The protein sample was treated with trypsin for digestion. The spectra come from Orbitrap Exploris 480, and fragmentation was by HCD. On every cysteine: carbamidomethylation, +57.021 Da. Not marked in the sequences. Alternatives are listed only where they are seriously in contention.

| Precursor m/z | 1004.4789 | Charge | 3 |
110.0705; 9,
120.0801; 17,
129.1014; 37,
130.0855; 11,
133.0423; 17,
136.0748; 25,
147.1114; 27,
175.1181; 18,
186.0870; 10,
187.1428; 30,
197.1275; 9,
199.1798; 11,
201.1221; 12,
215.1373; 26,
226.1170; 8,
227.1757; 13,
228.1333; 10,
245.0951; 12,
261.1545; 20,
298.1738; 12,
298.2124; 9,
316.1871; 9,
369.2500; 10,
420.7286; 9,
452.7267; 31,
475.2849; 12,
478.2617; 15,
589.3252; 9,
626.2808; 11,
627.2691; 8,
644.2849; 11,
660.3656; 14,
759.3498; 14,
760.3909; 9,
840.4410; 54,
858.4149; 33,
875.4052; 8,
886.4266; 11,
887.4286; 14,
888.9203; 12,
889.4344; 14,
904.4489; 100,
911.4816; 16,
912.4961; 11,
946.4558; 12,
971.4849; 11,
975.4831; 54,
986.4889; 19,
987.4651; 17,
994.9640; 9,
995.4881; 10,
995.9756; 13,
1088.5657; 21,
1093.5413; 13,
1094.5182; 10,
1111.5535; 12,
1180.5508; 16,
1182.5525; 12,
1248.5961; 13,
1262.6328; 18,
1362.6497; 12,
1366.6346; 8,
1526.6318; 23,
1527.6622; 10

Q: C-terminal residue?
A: Residue: lysine (K).

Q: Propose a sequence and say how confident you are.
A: {"TLTAEDQVISAASCTTNCLAPM(ox)ANTLNK": "99%"}

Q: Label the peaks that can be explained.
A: 129.1014 is y1-H2O; 130.0855 is y1-NH3; 133.0423 is immonium C(cam); 147.1114 is y1; 186.0870 is internal-AN; 187.1428 is a2; 197.1275 is b2-H2O; 201.1221 is internal-IS; 215.1373 is b2; 228.1333 is internal-QV; 245.0951 is internal-PM(ox); 261.1545 is y2; 298.1738 is b3-H2O; 316.1871 is b3; 420.7286 is y8-CH4SO(2+); 452.7267 is y8(2+); 475.2849 is y4; 589.3252 is y5; 660.3656 is y6; 759.3498 is b7; 858.4149 is b8; 886.4266 is y8-H2O; 887.4286 is y8-NH3; 904.4489 is y8; 911.4816 is y9-CH4SO; 971.4849 is b9; 975.4831 is y9; 1088.5657 is y10; 1111.5535 is b11-H2O; 1182.5525 is y22-NH3(2+); 1248.5961 is y11; 1362.6497 is y12